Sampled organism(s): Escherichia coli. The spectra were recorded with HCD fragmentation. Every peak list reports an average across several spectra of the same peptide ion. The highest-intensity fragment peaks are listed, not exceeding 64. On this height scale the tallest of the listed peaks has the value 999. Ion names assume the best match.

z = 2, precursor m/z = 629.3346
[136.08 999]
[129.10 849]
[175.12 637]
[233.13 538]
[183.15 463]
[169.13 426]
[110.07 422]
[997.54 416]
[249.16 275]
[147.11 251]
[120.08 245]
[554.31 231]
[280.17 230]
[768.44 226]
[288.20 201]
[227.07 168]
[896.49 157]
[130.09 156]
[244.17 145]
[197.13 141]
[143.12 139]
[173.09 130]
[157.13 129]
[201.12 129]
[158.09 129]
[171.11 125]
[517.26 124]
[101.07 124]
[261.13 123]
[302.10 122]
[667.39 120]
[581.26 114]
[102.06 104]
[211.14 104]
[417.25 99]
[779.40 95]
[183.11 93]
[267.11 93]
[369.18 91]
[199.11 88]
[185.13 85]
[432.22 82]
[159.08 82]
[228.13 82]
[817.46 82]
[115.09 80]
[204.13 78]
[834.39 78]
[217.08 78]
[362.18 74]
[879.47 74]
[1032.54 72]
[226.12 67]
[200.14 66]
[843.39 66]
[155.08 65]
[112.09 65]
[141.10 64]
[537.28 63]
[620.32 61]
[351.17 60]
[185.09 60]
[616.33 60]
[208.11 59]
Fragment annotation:
- y_1, 175.12
- y_2, 288.20
- y_3, 417.25
- y_4, 554.31
- y_5, 667.39
- y_6, 768.44
- y_7, 896.49
- y_8, 997.54
- b_2, 261.13
- b_3, 362.18
- y_1-NH3, 158.09
- y_4-NH3, 537.28
- y_7-NH3, 879.47
- b_2-CH4SO, 197.13
- a_2, 233.13
- imm. Q, 101.07
- imm. E, 102.06
- imm. H, 110.07
- imm. R-NH3, 112.09
Ranking:
  M[Oxidation]ITQTLHELR, probability 0.99
Mods: oxidation on M1
Formula: C53H92N16O17S
Theoretical neutral mass: 1256.6547 Da
Matched intensity: 35%
Protein: 3-ketoacyl-CoA thiolase FadI (fadI, P76503)
Protein's organism: Escherichia coli
Residues whose order the peaks leave open: M1-I2